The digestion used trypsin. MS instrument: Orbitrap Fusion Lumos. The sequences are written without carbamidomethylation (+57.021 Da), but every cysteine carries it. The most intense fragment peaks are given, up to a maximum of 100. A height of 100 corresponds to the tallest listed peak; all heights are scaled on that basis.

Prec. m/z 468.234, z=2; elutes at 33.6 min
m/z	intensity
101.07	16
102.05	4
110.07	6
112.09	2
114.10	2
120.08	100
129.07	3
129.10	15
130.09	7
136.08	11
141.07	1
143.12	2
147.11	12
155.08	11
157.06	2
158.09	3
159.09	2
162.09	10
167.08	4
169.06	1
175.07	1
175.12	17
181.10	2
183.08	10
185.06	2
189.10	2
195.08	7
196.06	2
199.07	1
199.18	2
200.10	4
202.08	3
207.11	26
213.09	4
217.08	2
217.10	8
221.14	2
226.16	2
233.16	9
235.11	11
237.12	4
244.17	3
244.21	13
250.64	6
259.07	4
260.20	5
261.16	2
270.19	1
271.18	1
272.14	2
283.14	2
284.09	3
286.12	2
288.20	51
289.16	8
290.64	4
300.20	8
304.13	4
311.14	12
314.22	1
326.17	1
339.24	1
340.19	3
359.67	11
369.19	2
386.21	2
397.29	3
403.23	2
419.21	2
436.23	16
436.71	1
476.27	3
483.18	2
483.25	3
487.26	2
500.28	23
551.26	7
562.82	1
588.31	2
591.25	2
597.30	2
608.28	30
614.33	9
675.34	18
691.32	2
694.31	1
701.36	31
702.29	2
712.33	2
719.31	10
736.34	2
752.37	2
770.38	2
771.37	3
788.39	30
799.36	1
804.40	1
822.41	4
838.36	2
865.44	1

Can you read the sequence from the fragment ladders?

Precursor record: m/z 468.234 | charge 2+ | neutral mass 934.453 Da.

y series, read from the C-terminus, beginning at water plus a proton (19.018):
y1 175.12: +156.10 = R
y2 288.20: +113.08 = L/I
y3 403.23: +115.03 = D
y4 500.28: +97.05 = P
y5 614.33: +114.05 = N
y6 701.36: +87.03 = S
y7 788.39: +87.03 = S
Whole peptide (MH+) minus the last y ion: 147.07 = F

Peptide: FSSNPDIR | calculated mass: 934.451 Da. The steps do not tell L from I, so the letters chosen there are not shown by the ladders.

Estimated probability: 0.99
Matched peaks:
- 112.09: Imm-R-NH3
- 120.08: Imm-F
- 157.06: internal-SS-H2O
- 158.09: y1-NH3
- 175.07: internal-SS
- 175.12: y1
- 202.08: internal-SN
- 207.11: a2
- 213.09: internal-PD
- 217.10: b2-H2O
- 235.11: b2
- 250.64: y4(2+)
- 270.19: y2-H2O
- 271.18: y2-NH3
- 288.20: y2
- 304.13: b3-H2O
- 326.17: internal-PDI
- 403.23: y3
- 483.25: y4-NH3
- 500.28: y4
- 597.30: y5-NH3
- 614.33: y5
- 701.36: y6
- 770.38: y7-H2O
- 788.39: y7